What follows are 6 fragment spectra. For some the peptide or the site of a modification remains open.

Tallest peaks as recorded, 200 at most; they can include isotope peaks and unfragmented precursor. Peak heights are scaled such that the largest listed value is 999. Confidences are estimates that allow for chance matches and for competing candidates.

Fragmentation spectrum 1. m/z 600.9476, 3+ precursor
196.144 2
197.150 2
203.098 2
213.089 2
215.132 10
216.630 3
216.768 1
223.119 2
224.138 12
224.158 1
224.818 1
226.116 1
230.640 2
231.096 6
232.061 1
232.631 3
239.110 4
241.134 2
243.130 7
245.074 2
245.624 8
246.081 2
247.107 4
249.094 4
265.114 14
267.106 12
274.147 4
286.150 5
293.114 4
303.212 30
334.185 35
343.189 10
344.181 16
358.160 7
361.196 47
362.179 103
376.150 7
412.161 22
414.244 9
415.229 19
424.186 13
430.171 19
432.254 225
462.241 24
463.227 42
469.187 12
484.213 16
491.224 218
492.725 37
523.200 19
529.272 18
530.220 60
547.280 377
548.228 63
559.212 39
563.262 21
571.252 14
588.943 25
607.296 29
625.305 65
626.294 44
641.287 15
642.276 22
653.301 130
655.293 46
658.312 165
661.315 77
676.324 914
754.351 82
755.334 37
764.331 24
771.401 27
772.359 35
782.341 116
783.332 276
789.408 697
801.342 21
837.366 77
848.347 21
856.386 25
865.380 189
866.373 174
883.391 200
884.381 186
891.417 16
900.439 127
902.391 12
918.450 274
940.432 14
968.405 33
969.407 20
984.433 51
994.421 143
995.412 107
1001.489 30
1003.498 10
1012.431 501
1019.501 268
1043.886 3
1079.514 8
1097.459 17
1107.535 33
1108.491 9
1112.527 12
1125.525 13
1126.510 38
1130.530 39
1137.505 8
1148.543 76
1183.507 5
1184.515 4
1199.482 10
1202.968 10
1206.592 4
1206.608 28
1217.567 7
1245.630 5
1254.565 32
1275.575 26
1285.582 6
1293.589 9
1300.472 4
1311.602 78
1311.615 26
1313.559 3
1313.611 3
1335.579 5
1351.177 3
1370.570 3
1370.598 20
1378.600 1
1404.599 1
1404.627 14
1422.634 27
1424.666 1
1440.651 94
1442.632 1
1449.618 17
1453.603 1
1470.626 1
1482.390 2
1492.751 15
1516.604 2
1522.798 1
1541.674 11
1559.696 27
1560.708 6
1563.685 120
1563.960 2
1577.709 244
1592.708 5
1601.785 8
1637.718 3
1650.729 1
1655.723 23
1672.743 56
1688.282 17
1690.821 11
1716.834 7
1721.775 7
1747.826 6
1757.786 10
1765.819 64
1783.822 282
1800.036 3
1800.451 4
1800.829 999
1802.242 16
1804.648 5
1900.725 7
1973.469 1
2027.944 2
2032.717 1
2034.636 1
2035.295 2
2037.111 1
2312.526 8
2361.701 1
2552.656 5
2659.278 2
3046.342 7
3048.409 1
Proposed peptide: not identified
Neutral mass: 1799.821 Da

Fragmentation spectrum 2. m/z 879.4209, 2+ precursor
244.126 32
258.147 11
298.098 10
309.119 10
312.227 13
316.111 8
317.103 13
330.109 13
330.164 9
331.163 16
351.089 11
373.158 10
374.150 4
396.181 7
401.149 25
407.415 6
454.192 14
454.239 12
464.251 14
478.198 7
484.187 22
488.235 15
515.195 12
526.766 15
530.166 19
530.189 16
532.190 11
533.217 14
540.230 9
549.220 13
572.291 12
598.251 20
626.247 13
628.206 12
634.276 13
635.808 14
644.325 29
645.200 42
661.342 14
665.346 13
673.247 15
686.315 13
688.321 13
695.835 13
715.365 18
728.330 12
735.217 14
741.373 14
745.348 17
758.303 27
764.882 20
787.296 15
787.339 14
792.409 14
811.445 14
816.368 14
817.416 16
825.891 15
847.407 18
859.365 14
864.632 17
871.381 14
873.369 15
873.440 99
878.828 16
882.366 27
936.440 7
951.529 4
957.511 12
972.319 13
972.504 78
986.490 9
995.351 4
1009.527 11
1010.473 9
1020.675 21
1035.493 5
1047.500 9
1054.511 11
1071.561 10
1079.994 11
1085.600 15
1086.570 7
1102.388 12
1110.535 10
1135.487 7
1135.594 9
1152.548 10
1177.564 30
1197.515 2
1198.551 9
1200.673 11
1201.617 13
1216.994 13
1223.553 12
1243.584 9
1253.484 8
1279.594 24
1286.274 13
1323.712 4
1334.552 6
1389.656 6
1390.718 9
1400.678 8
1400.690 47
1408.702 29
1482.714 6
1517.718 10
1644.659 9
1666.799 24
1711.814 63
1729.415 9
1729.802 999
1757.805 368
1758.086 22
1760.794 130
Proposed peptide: M[Oxidation]LD[Dehydrated]AEDIVGTARPDEK [0.40]; else none of these [0.60]
Neutral mass: 1756.827 Da
Labelled peaks: y4 488.235; y5 644.325; y6 715.365; y8 873.440; y9 972.504; y10 1085.600; y12++ 665.346; y13 1400.690; b6 673.247; b12++ 635.808; y2-H2O 258.147; y3-NH3 374.150

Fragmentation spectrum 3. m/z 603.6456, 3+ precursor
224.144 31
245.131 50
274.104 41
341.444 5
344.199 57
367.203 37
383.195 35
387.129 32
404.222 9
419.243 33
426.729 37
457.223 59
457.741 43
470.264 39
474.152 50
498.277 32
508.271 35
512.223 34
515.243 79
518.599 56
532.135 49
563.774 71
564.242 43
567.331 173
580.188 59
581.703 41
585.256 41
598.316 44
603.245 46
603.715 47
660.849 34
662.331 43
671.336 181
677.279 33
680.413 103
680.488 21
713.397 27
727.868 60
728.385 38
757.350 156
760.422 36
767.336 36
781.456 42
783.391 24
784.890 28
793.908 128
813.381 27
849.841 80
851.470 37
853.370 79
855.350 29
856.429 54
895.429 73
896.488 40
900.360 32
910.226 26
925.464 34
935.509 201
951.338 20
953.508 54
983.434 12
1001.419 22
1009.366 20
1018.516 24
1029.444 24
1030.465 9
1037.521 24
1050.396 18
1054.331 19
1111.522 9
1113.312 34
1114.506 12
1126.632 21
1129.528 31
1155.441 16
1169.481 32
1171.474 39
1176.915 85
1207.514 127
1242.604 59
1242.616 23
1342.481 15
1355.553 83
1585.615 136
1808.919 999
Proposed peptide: no confident match
Neutral mass: 1807.915 Da

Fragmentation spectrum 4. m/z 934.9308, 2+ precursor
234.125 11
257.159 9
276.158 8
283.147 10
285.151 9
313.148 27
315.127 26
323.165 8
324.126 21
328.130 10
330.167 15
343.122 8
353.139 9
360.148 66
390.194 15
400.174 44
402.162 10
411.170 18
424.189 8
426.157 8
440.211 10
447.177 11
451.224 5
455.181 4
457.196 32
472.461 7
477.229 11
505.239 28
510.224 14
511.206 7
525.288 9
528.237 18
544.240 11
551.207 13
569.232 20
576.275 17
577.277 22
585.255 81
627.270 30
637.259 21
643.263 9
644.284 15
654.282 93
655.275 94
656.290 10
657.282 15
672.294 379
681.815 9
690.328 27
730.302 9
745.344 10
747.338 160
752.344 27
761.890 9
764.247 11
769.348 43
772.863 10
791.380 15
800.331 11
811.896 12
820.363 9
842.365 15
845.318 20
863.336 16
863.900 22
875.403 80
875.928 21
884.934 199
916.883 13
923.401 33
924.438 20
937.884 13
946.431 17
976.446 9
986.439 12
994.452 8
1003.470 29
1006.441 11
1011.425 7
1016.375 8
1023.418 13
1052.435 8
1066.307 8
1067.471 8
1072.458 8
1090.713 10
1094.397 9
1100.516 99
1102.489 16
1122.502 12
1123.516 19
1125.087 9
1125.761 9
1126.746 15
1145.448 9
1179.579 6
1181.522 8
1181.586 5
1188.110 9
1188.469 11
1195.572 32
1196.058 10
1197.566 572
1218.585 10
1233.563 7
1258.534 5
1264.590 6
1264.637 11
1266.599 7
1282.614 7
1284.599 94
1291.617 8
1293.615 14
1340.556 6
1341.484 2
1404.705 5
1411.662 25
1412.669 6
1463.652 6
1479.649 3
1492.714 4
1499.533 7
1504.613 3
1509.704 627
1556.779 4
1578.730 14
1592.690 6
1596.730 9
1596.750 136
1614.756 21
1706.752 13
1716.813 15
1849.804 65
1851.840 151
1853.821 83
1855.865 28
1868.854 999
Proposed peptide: GSQSPQSPPGAQGNWN[Deamidated]QK [0.55]; else GSQSPQSPPGAQGNWNQ[Deamidated]K [0.40]
Too few site-determining ions to place the modification firmly.
Protein: Sperm mitochondrial-associated cysteine-rich protein (Smcp, P15265)
Neutral mass: 1867.847 Da
Labelled peaks (best match): y3 390.194; y4 576.275; y5 690.328; y6 747.338; y7 875.403; y8 946.431; y9 1003.470; y10 1100.516; y11 1197.566; y12 1284.599; y14 1509.704; y15 1596.750; b4 360.148; b5 457.196; b6 585.255; b7 672.294; b8 769.348; b11 994.452; b12 1122.502; b15 1479.649; y2-H2O 257.159; y6-NH3 730.302; y9-NH3 986.439; y12-H2O 1266.599; y15-H2O 1578.730; y16-H2O 1706.752; b4-NH3 343.122; b7-H2O 654.282; b7-NH3 655.275; b11-H2O 976.446; parent 1868.854; int(QSP) 313.148

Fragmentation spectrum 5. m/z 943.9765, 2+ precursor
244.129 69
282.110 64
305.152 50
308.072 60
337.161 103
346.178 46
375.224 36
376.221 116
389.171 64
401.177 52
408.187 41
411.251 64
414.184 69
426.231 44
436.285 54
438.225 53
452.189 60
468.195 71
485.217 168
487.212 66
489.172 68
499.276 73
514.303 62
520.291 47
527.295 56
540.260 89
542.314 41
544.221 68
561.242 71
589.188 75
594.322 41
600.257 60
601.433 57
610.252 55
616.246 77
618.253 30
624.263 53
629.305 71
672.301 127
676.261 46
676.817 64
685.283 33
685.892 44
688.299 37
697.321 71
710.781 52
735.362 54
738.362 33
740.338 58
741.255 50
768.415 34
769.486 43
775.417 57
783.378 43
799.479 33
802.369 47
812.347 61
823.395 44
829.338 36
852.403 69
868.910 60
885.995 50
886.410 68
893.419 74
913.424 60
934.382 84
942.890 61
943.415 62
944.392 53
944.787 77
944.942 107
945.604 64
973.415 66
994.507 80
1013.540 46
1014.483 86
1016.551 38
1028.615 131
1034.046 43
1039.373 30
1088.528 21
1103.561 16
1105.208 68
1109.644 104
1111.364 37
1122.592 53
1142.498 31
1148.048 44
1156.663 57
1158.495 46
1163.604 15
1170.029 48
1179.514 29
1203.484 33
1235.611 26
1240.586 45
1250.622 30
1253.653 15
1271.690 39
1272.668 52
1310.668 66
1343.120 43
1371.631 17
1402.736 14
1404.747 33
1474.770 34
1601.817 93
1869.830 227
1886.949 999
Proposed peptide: not identified
Neutral mass: 1885.938 Da

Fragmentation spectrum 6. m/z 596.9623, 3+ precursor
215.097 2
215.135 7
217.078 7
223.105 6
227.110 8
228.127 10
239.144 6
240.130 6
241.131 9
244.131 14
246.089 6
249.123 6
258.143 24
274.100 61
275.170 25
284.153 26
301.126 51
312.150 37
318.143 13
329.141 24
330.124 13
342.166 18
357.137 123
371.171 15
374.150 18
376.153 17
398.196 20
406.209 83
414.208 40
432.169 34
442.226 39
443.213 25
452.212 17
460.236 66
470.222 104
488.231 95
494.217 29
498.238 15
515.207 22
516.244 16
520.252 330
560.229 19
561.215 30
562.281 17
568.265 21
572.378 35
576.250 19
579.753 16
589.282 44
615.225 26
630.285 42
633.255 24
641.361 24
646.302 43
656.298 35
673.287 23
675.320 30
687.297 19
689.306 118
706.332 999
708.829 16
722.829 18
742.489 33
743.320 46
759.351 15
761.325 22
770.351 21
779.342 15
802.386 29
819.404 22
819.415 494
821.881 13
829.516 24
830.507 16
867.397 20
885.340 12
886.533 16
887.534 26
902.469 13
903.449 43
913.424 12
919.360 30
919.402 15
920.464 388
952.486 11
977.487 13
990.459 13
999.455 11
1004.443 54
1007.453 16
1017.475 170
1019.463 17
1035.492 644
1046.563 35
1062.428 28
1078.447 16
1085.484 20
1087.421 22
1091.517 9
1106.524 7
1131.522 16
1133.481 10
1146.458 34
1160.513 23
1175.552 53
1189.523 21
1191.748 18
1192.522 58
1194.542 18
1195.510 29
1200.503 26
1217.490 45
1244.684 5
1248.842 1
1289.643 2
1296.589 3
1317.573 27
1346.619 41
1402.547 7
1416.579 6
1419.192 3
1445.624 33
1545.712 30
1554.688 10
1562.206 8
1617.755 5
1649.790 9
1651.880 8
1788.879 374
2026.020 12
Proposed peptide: M[Oxidation]PLC[Carbamidomethyl]D[Dehydrated]KC[Carbamidomethyl]GSGIVGAVVK [0.35]; else none of these [0.65]
Neutral mass: 1787.865 Da
Labelled peaks: y6 572.378; y8 742.489; y9 829.516; y10 886.533; y11 1046.563; b5 615.225; b6 743.320; b11 1217.490; b13++ 687.297; b14++ 722.829; b16++ 821.881; b7-H2O 885.340; b9-H2O++ 515.207; b10-NH3 1087.421; b11-NH3 1200.503; parent 1788.879

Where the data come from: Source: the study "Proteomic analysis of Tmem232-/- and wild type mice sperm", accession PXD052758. Sample from Mus musculus. Cleavage enzyme: trypsin. Acquisition instrument: timsTOF Pro. These are deconvoluted peaks, so an ion of higher charge, the precursor included, can appear at its 1+ m/z.